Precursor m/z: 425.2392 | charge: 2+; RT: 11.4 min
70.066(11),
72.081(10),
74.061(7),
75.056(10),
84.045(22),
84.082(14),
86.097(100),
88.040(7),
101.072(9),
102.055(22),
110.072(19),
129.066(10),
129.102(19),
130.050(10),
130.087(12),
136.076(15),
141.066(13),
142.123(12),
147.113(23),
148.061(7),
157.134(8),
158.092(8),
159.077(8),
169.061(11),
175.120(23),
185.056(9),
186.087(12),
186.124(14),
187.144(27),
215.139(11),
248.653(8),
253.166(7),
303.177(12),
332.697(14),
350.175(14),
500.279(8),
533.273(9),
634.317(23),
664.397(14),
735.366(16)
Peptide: GQPAHLAR
Reliability: 85%
Other candidates: anything else (15%)
Chemical formula: C36H60N14O10 | Precursor error: +2.5 ppm | Intensity explained: 41% | Backbone bonds with an ion: 3 of 7 | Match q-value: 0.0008 | Neutral mass: 848.464 Da
Annotation: {"70.066": "immonium P", "84.045": "immonium Q-NH3", "86.097": "immonium L/I", "101.072": "immonium Q", "110.072": "immonium H", "158.092": "a2", "169.061": "b2-NH3", "175.120": "y1", "186.087": "b2", "248.653": "y4++", "332.697": "y6++", "664.397": "y6"}

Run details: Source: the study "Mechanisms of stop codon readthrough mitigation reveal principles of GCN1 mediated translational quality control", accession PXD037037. The study covers Caenorhabditis elegans and Homo sapiens. Proteolytic enzyme: trypsin. Instrument: Q Exactive HF; fragmentation: HCD.